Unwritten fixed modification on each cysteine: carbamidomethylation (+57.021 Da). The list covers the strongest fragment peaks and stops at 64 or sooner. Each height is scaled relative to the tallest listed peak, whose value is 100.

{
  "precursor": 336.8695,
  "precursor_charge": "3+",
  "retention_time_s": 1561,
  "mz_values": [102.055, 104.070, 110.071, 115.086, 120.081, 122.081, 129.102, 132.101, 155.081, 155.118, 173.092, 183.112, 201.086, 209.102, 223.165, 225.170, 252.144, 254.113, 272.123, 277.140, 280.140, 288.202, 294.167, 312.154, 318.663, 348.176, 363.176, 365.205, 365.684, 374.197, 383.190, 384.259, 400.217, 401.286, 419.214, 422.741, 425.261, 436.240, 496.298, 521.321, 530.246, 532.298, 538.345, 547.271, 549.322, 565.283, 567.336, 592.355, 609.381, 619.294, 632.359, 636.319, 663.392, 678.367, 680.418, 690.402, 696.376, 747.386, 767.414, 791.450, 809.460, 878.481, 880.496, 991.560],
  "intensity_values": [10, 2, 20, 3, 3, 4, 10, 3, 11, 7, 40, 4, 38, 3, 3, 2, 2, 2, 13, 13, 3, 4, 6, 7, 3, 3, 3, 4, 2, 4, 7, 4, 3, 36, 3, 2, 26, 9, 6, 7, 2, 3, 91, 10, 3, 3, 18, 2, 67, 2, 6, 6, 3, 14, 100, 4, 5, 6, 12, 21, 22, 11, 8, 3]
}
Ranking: {"KAEAAHRIL": 0.99}
Molecular formula: C44H77N15O12 | Theoretical neutral mass: 1007.5876 Da | Error: -0.9 ppm | Matched intensity: 72% | Bond coverage: 7 of 8 | Source protein: Nuclear receptor corepressor 2 (NCOR2, Q9Y618) | Residues: 237-245 | Neutral mass: 1007.587 Da | Residues the ladder does not order: R7-I8
Assignments: y(1) = 132.101, y(3) = 401.286, y(4) = 538.345, y(5) = 609.381, y(6) = 680.418, y(7) = 809.460, y(8) = 880.496, b(4) = 400.217, y(3)-NH3 = 384.259, y(4)-NH3 = 521.321, y(5)-NH3 = 592.355, y(6)-NH3 = 663.392, y(7)-H2O = 791.450, b(2)-NH3 = 183.112, b(3)-NH3 = 312.154, b(4)-NH3 = 383.190, b(7)-NH3 = 747.386, b(7)-NH3²⁺ = 374.197, int AE-CO = 173.092, int AE = 201.086, int AH = 209.102, int AEA-H2O = 254.113, int AEA = 272.123, int AAH = 280.140, int HR = 294.167, int AHR = 365.205, int AAHR = 436.240, immonium E = 102.055, immonium H = 110.071

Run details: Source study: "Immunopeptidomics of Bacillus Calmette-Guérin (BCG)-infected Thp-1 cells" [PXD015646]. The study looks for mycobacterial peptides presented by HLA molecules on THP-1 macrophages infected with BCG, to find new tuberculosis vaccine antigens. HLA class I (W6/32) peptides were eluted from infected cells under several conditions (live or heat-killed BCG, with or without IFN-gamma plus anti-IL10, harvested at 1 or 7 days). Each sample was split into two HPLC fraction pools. Sample details: organism: Homo sapiens infected with Mycobacterium bovis BCG; strain: THP-1; material: macrophage-like cells (PMA-differentiated); treatment: infection with BCG-GFP; extract: HLA class I-bound peptides (W6/32 immunoprecipitation); fraction: pooled odd HPLC fractions. Which protease was used? None; the peptides were measured undigested. Data acquired on Orbitrap Fusion Lumos.